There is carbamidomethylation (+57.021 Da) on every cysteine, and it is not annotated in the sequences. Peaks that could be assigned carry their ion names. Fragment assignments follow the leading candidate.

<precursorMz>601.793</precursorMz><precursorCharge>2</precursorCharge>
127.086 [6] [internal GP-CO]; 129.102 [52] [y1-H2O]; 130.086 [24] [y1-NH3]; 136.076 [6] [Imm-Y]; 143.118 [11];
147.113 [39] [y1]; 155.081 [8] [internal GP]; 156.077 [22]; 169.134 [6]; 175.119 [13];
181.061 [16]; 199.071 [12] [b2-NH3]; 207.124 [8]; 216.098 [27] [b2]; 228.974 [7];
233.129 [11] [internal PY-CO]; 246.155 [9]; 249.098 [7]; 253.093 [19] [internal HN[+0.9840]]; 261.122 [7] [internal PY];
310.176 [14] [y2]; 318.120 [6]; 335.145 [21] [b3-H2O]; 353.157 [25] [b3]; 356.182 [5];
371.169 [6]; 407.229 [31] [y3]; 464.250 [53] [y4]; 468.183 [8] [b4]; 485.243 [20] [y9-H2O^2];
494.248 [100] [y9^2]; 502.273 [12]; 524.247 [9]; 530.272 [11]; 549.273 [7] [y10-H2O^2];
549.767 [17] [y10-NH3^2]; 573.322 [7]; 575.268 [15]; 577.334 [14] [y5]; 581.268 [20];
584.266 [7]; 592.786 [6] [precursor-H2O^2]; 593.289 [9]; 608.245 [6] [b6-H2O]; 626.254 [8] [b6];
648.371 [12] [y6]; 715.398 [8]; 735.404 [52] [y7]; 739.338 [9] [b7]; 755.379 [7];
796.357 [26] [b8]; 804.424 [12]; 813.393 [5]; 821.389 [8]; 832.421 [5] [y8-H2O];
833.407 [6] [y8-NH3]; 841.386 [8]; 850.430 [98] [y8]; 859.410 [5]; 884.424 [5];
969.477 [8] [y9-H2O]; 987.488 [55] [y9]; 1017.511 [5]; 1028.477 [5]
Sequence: SQHN[+0.9840]SALGPYK
Reliability: 99%
Close rivals: none in contention
Modified residues: deamidation on N4; Elemental formula: C52H79N15O18; Explained intensity: 75%; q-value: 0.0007; Observed mass: 1201.571 Da; Residues the ladder does not order: S1-Q2

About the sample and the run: Digestion was done with trypsin. Recorded with HCD fragmentation (instrument: Orbitrap Exploris 480).